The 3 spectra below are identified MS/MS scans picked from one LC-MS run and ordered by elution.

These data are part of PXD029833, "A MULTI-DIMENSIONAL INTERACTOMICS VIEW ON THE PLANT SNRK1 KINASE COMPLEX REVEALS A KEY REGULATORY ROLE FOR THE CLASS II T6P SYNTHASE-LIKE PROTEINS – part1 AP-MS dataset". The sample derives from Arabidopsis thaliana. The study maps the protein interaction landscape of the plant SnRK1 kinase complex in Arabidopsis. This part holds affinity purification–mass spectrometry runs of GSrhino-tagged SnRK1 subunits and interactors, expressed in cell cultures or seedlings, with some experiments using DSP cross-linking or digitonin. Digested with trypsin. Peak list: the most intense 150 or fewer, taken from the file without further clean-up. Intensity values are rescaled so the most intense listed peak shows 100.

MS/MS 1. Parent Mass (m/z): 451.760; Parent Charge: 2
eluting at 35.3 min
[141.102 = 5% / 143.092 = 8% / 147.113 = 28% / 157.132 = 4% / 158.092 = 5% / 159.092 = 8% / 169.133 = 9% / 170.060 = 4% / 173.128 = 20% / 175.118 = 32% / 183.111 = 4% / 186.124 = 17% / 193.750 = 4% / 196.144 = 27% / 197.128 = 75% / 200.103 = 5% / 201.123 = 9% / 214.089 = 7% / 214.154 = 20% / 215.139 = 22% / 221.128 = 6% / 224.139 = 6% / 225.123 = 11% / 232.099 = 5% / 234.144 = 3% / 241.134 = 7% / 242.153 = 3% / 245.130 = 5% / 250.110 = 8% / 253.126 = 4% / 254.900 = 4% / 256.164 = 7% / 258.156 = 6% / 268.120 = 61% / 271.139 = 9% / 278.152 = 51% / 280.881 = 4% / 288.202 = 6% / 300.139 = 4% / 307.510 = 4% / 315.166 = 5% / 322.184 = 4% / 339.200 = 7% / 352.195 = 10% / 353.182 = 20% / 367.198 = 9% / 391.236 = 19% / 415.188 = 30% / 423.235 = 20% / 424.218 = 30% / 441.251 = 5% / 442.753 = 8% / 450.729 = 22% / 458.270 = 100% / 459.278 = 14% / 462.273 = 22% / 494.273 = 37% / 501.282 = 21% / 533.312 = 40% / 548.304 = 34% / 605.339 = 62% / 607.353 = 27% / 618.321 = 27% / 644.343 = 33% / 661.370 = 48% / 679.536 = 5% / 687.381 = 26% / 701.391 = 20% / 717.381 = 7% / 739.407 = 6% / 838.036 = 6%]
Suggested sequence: QIQAAIMK, probability 0.99
Matched peaks: 147.113 = y1, 278.152 = y2, 391.236 = y3, 462.273 = y4, 533.312 = y5, 661.370 = y6, 242.153 = b2, 441.251 = b4, 644.343 = y6-NH3, 224.139 = b2-H2O, 225.123 = b2-NH3, 352.195 = b3-H2O, 353.182 = b3-NH3, 423.235 = b4-H2O, 424.218 = b4-NH3, 494.273 = b5-H2O, 607.353 = b6-H2O, 214.154 = a2, 442.753 = precursor-H2O²⁺, 256.164 = int. AAI, 271.139 = int. QAA

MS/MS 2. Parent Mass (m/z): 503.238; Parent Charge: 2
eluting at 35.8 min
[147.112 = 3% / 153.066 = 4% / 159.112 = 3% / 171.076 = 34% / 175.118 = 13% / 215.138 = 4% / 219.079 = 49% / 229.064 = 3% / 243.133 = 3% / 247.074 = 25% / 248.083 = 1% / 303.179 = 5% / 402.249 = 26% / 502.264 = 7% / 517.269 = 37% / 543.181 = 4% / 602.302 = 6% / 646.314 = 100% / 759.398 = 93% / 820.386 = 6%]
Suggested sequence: DMIEDVQR, probability 0.99
Matched peaks: 175.118 = y1, 303.179 = y2, 402.249 = y3, 517.269 = y4, 646.314 = y5, 759.398 = y6, 247.074 = b2, 229.064 = b2-H2O, 219.079 = a2, 215.138 = int. IE-CO, 243.133 = int. IE

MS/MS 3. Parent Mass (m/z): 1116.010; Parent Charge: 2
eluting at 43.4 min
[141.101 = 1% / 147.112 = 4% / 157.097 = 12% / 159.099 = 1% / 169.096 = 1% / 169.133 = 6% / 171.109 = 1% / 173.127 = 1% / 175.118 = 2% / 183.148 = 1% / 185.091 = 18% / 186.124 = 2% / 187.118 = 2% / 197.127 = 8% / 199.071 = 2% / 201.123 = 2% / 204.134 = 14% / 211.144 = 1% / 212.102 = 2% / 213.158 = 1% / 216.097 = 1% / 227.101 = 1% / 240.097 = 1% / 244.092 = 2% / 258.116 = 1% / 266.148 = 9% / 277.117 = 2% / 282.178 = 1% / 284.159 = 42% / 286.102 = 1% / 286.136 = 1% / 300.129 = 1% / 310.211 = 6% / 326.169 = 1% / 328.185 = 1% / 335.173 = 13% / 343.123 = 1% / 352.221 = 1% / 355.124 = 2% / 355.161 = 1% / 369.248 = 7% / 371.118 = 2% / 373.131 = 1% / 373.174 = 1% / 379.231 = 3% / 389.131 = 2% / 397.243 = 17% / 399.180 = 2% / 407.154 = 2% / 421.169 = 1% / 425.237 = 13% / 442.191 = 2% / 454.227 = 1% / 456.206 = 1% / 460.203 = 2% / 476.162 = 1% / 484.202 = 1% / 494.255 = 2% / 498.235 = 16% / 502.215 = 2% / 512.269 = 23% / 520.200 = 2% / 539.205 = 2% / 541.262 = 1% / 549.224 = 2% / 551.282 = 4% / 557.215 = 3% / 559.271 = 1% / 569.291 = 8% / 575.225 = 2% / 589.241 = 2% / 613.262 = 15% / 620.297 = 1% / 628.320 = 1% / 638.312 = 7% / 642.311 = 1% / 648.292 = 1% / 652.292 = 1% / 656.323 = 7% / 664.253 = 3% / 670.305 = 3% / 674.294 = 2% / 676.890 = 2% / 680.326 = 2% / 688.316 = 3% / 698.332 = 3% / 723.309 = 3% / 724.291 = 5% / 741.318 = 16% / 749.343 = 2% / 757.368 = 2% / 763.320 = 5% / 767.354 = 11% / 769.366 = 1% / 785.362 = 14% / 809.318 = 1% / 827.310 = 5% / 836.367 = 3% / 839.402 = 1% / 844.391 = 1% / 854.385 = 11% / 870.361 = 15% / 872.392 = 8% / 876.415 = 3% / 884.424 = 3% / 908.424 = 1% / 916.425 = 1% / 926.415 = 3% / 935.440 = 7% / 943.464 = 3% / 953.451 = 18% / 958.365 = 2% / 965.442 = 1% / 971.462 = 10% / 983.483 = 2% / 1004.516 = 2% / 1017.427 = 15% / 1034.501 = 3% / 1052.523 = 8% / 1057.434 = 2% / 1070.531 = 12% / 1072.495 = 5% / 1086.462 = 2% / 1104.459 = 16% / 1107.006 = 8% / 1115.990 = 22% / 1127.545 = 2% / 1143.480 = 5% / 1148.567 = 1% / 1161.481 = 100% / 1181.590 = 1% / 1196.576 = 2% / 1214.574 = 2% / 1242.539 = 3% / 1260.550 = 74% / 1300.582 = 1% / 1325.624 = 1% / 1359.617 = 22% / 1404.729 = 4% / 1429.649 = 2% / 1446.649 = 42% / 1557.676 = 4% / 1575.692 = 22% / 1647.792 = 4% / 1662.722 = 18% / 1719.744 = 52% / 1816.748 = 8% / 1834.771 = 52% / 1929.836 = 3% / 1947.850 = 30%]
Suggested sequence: SPVLDGSESVVGSFEQDYMGK, probability 0.99
Matched peaks: 147.112 = y1, 204.134 = y2, 335.173 = y3, 498.235 = y4, 613.262 = y5, 741.318 = y6, 870.361 = y7, 1017.427 = y8, 1104.459 = y9, 1161.481 = y10, 1260.550 = y11, 1359.617 = y12, 1446.649 = y13, 1575.692 = y14, 1662.722 = y15, 1719.744 = y16, 1834.771 = y17, 1947.850 = y18, 1072.495 = y20²⁺, 185.091 = b2, 284.159 = b3, 397.243 = b4, 512.269 = b5, 569.291 = b6, 656.323 = b7, 785.362 = b8, 872.392 = b9, 971.462 = b10, 1070.531 = b11, 1127.545 = b12, 1214.574 = b13, 186.124 = y2-H2O, 723.309 = y6-H2O, 724.291 = y6-NH3, 1143.480 = y10-H2O, 1242.539 = y11-H2O, 1557.676 = y14-H2O, 1816.748 = y17-H2O, 1929.836 = y18-H2O, 266.148 = b3-H2O, 379.231 = b4-H2O, 494.255 = b5-H2O, 551.282 = b6-H2O, 638.312 = b7-H2O, 767.354 = b8-H2O, 854.385 = b9-H2O, 953.451 = b10-H2O, 1052.523 = b11-H2O, 1196.576 = b13-H2O, 157.097 = a2, 369.248 = a4, 757.368 = a8, 943.464 = a10, 1107.006 = precursor-H2O²⁺, 169.133 = int. PV-CO, 197.127 = int. PV, 213.158 = int. VL, 216.097 = int. QD-CO, 244.092 = int. QD, 277.117 = int. FE, 286.136 = int. LDG, 310.211 = int. PVL, 328.185 = int. VLD, 355.124 = int. EQD-H2O, 373.131 = int. EQD, 389.131 = int. DGSE, 407.154 = int. QDY, 421.169 = int. GSFE, 425.237 = int. PVLD, 520.200 = int. FEQD